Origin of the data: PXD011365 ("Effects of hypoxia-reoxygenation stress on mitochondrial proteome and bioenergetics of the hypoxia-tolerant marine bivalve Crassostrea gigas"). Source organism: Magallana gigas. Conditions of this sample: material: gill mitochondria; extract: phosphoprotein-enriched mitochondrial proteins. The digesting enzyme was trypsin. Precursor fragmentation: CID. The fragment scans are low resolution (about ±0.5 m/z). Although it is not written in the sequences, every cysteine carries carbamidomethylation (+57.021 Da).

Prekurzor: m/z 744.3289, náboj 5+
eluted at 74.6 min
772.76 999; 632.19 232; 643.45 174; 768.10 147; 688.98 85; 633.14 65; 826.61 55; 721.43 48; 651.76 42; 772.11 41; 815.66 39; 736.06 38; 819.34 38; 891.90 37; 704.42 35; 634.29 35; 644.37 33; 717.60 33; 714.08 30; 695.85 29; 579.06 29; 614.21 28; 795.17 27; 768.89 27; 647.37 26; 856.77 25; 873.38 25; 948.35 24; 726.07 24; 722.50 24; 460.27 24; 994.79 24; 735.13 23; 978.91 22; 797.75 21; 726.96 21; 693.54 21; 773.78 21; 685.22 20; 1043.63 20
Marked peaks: {"460.27": "y4", "704.42": "y6 +ED", "819.34": "y7 +D", "948.35": "y8 +E", "632.19": "b5", "633.14": "b5 13C"}
Matches:
1) DYHTDPSTKTEDNEEVIKDNHDWEDEDSVVR [highly likely]
PTMs: none | Mass error: +2.5 ppm | Bond coverage: 5 of 30 | Precursor neutral mass: 3716.608 Da | Residues the ladder does not order: D1-D5, P6-W23, E26-D27, S28-R31